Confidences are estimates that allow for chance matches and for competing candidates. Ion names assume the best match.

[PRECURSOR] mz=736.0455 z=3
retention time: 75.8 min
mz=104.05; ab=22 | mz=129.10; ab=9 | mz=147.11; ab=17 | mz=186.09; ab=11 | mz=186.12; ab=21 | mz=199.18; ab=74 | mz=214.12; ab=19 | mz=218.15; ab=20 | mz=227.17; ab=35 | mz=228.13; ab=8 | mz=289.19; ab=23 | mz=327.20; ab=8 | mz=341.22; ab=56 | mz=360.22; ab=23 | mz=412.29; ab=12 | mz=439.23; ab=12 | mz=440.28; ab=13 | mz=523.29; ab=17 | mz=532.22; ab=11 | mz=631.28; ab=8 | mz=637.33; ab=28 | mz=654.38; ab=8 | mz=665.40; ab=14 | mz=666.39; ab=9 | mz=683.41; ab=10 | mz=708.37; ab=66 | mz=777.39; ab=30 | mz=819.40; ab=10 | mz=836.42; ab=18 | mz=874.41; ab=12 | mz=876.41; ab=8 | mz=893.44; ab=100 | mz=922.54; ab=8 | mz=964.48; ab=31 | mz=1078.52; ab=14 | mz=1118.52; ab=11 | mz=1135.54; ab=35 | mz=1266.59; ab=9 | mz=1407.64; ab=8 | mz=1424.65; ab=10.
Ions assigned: y1 147.11, y2 218.15, y3 289.19, y4 360.22, y5 523.29, y6 637.33, y7 708.37, y8 836.42, y9 893.44, y10 964.48, y11 1078.52, y12 1135.54, y13 1266.59, y15 1424.65, b2 227.17, b3 341.22, b4 440.28, b7 683.41, y1-H2O 129.10, y8-NH3 819.40, y9-NH3 876.41, y12-NH3 1118.52, b7-H2O 665.40, b10-H2O 922.54, a2 199.18, a4 412.29, internal NA 186.09, internal NV-CO 186.12, internal NV 214.12, internal IN 228.13, internal INV 327.20, Imm-M 104.05
Best hit: IINVGSVVGTMGNAGQANYAAAK (confidence 0.99)
Monoisotopic mass: 2205.1212 Da
Precursor error: -3.0 ppm
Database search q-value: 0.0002
Organism: Vibrio cholerae
Measured neutral mass: 2205.115 Da
Order taken from the database: G5-V7, G9-T10

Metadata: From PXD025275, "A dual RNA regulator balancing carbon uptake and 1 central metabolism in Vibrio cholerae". The sample material stems from Vibrio cholerae O1 biovar El Tor str. N16961. Sample details: material: cell lysate immunoprecipitate; genotype: wild type with SPA-tagged vcdP over-expression plasmid; treatment: anti-FLAG pull-down; medium: LB; time: mid-log phase. Digestion was done with trypsin. Fragmentation: HCD; instrument: Q Exactive Plus.